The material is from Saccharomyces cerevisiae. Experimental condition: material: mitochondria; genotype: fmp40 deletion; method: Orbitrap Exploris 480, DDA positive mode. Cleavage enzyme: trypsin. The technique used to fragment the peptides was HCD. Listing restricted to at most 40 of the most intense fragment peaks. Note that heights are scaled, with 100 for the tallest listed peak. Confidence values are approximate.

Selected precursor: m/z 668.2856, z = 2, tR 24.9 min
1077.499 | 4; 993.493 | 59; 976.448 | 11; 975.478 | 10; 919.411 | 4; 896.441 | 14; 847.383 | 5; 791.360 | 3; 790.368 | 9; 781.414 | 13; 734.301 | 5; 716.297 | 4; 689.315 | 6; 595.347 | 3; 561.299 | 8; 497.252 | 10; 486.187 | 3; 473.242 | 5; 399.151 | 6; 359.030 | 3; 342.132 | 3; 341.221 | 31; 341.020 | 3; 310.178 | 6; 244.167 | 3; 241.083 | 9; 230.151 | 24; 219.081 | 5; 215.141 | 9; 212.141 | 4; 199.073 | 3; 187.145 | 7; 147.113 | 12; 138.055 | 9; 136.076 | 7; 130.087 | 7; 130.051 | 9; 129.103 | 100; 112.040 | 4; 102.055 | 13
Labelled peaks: 129.103 y1-18, 102.055 a1, 147.113 y1, 790.368 y6, 241.083 b2-18, 130.051 b1, 136.076 immonium Y, 130.087 y1-17, 310.178 y2, 399.151 b4-18, 689.315 y5, 473.242 y3, 919.411 y7, 342.132 b3-18
Proposed peptides:
1. (ac)-SETGETSEYYK | 0.99
Molecular formula: C57H82N12O25 | Calculated monoisotopic mass: 1334.5514 Da | Matched intensity: 43% | Cleavages seen: 7 of 10 | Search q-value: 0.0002 | Taxon: Saccharomyces cerevisiae | Order taken from the database: E2-G4, S7-E8